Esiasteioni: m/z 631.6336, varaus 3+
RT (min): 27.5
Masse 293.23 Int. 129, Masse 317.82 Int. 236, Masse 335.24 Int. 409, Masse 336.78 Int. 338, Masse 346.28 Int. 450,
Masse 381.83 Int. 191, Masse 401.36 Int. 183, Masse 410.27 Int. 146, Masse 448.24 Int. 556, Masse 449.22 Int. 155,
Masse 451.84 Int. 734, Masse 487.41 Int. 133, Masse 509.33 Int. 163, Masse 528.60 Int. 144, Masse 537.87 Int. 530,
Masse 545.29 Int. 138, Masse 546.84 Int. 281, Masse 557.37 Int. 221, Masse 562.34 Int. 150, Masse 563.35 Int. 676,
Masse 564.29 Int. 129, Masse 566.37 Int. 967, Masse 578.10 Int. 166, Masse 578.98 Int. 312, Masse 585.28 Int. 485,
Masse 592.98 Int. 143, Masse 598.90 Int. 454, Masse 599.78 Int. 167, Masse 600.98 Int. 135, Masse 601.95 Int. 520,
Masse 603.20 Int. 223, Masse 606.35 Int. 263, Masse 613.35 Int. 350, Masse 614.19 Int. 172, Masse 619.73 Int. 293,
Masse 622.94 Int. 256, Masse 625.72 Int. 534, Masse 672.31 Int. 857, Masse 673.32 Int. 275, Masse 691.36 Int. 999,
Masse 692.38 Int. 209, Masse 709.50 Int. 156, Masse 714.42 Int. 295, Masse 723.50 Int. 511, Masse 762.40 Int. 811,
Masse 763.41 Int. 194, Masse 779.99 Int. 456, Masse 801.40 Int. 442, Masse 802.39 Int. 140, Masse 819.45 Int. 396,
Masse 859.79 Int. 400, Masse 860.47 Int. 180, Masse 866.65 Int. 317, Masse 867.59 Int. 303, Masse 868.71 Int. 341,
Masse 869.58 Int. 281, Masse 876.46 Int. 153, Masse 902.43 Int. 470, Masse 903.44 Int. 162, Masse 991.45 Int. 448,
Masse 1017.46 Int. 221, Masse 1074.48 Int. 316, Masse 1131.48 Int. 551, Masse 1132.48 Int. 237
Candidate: [+304.2071]-GSGGAGAGGDTESHLC[+57.0215]R
Estimated confidence: confident
Modifications: a TMTpro tag on the N-terminus and carbamidomethylation on C16 | Chemical formula: C68[13C]7H122N24[15N]2O29S | Precursor mass error: +1.2 ppm | Bonds covered: 12 of 16 | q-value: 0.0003 | Measured neutral mass: 1891.879 Da | Stretches of unproven order: G1-G4, A5-G6
What each peak is: 691.36 b6; 566.37 y10^2+; 672.31 y5; 762.40 b7; 451.84 y7^2+; 563.35 b4; 448.24 y3; 1131.48 y10; 625.72 precursor-18^3+; 537.87 y9^2+; 601.95 y11^2+; 723.50 b14^2+; 585.28 y4; 902.43 y7; 779.99 b15^2+; 991.45 b10; 801.40 y6; 335.24 y2; 859.79 b16^2+; 819.45 b8; 336.78 y5^2+; 1074.48 y9; 546.84 b11^2+; 606.35 a5; 1132.48 y10 M+1; 557.37 y10-18^2+; 1017.46 y8; 692.38 b6 M+1; 763.41 b7 M+1; 401.36 y6^2+ or b8-18^2+; 509.33 y8^2+; 903.44 y7 M+1; 876.46 b9; 410.27 b8^2+; 802.39 y6 M+1; 545.29 b4-18; 487.41 b10-18^2+; 293.23 y4^2+; 564.29 b4 M+1

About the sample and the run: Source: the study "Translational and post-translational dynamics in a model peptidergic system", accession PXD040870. Sample: Rattus norvegicus. Conditions of this sample: strain: Sprague Dawley; material: supraoptic nucleus (neuronal cell bodies); group: treatments mixed within TMT plex: control and 48 h water deprivation; fraction: 12. Digest: trypsin. Measured on Orbitrap Fusion Lumos (CID). Low-resolution MS/MS; allow 0.5 m/z on fragment masses.